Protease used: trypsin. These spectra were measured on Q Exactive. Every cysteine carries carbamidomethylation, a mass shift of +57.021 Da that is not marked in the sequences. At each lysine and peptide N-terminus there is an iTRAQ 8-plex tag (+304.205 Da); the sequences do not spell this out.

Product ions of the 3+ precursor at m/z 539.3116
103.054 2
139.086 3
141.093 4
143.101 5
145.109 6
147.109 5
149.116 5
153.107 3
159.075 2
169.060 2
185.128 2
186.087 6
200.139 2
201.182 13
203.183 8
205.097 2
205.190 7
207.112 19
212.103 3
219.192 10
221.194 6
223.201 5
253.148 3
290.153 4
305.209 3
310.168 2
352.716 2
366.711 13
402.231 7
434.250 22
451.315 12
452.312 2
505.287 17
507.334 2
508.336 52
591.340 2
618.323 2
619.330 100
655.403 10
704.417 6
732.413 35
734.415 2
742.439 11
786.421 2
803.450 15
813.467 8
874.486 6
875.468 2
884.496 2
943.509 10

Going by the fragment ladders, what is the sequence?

The 3+ precursor at m/z 539.3116 corresponds to a neutral mass of 1614.913 Da.

y series read C-terminus first; origin at water plus a proton (19.018):
y1 451.315: +432.297 = K(+304.21)
y2 508.336: +57.021 = G
y3 655.403: +147.067 = F
y4 742.439: +87.036 = S
y5 813.467: +71.028 = A
End of the y ladder to MH+: 802.45 = a stretch that the mass alone does not identify

Reading the b ions from the N-terminus, with a proton (1.007) as the start:
b1 434.250: +433.243 = E with the terminal +304.21
b2 505.287: +71.037 = A
b3 619.330: +114.043 = N
b4 732.413: +113.083 = L/I
b5 803.450: +71.037 = A
b6 874.486: +71.036 = A

Peptide match EANLAASFGK; calc. mass 1614.919 Da. Note that the steps do not separate L from I.

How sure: 0.99
Fragment matches:
159.08	AS internal
185.13	LA internal
186.09	AN internal
205.10	FG internal
305.21	tag ion
434.25	b1
451.32	y1
505.29	b2
508.34	y2
591.34	a3
619.33	b3
655.40	y3
704.42	a4
732.41	b4
742.44	y4
786.42	b5-NH3
803.45	b5
813.47	y5
874.49	b6
943.51	b7-H2O